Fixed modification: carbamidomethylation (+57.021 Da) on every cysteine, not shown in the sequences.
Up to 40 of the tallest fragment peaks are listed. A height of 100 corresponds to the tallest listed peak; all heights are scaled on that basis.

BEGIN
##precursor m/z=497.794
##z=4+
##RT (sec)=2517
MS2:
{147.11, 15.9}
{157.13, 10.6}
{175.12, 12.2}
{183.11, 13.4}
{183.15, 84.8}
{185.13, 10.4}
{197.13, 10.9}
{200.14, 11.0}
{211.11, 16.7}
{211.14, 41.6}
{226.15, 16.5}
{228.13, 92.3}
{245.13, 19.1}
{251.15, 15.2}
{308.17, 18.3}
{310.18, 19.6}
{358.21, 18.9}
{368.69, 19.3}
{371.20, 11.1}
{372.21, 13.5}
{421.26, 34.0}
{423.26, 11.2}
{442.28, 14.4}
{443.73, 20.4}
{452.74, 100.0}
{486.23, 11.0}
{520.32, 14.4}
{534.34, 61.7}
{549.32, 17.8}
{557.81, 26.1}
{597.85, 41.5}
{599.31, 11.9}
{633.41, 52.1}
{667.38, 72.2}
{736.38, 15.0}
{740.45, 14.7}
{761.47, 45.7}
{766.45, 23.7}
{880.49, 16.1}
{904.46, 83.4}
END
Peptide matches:
#1 IHGILVQLPLPAHIDSHK | 0.99
Elemental formula: C92H150N26O23
Intensity explained: 59%
Bond coverage: 13 of 17
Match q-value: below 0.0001
Measured neutral mass: 1987.147 Da
Order not shown by the fragments: I1-H2, P9-L10, P11-A12, S16-H17
Peaks accounted for: 452.74 [y8 2+], 183.15 [internal LP-CO], 904.46 [y8], 534.34 [b5], 633.41 [b6], 761.47 [b7], 211.14 [internal LP], 421.26 [b4], 557.81 [y10 2+], 443.73 [y8-H2O 2+], 368.69 [y6 2+], 308.17 [b3], 147.11 [y1], 251.15 [b2], 736.38 [y6], 372.21 [y10 3+], 599.31 [y5], 371.20 [y3], 486.23 [y4]
Probable co-eluting peptide: LNVPFIYK (2+), giving 228.13 [b2], 310.18 [y2], 423.26 [y3], 667.38 [y5], 766.45 [y6], 880.49 [y7]

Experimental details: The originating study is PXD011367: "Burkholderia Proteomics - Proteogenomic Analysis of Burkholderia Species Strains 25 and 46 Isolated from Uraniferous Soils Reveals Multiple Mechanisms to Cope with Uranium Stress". The origin of the sample is Burkholderia sp. H5.7(2011). Sample conditions: strain: SRS-46; genome: SAMN08567954; material: cells; treatment: untreated (no uranium); dose: 0 µM uranium; time: 1 day; medium: 4 M medium with 0.04% yeast extract. Protein digestion was performed with trypsin. Recorded on Q Exactive.